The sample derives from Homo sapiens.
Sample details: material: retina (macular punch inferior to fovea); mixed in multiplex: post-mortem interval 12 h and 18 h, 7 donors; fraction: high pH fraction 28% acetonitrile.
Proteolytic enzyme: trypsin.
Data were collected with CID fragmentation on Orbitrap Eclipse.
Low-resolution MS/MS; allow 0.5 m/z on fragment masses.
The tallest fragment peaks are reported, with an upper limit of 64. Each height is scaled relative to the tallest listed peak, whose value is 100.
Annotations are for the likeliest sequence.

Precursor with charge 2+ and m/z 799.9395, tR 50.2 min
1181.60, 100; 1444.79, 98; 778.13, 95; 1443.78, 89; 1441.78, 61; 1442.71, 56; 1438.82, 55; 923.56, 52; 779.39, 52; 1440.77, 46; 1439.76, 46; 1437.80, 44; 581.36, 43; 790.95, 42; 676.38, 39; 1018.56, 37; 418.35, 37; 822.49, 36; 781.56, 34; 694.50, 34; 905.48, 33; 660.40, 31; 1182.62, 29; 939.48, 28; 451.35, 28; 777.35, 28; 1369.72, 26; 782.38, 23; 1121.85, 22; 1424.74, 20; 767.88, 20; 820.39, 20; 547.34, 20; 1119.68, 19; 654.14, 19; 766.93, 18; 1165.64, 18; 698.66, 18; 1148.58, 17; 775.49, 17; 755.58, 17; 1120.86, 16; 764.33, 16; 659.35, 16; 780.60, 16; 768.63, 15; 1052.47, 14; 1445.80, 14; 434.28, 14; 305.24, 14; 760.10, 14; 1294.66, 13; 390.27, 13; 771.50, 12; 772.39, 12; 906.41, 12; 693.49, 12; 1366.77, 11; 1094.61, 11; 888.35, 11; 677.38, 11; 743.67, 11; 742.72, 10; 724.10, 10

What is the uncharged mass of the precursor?
1597.864 Da, found by subtracting 1.00728 from the m/z and multiplying the difference by 2.

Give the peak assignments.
{"676.38": "y6", "777.35": "y7 +T", "905.48": "y8 +Q", "1018.56": "y9 +L", "1181.60": "y10 +Y", "418.35": "b1 +[TMTpro]-L", "581.36": "b2 +Y", "694.50": "b3 +L", "822.49": "b4 +Q", "923.56": "b5 +T", "1424.74": "b10", "659.35": "y6-NH3", "390.27": "a1", "790.95": "parent-H2O++", "677.38": "y6 isotope", "906.41": "y8 isotope", "1182.62": "y10 isotope"}

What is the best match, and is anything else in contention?
* [TMTpro]-LYLQTPTSSER - almost certain, 99%

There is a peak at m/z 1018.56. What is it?
The ion y9 accounts for m/z 1018.56: the last 9 residues (LQTPTSSER), charge 1+.